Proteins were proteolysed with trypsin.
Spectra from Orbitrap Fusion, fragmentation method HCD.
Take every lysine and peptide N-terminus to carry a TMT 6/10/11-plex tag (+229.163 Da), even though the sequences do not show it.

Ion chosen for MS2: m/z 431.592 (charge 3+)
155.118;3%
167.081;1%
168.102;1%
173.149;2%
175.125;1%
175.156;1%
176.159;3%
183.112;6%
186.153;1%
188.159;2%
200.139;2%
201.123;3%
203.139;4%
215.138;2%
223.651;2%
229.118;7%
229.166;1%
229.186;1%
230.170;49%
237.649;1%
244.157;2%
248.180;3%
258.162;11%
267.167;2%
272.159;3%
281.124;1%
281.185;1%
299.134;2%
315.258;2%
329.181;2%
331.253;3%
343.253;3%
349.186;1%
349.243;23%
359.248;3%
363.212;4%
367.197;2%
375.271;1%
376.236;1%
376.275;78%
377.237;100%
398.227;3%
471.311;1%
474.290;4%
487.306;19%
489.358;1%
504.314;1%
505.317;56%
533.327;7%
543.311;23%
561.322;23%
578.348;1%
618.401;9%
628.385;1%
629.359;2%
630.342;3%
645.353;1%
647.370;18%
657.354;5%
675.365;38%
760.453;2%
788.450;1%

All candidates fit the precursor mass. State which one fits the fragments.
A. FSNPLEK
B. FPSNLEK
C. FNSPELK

Choice B, FPSNLEK.

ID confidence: very high, 99%
Peak annotations: 230.170 = tag ion; 244.157 = y2-H2O++; 281.124 = int(PSN-H2O); 299.134 = int(PSN); 349.243 = a1; 359.248 = y1-NH3; 376.275 = y1; 377.237 = b1; 474.290 = b2; 487.306 = y2-H2O; 505.317 = y2; 533.327 = a3; 543.311 = b3-H2O; 561.322 = b3; 618.401 = y3; 647.370 = a4; 657.354 = b4-H2O; 675.365 = b4; 760.453 = a5; 788.450 = b5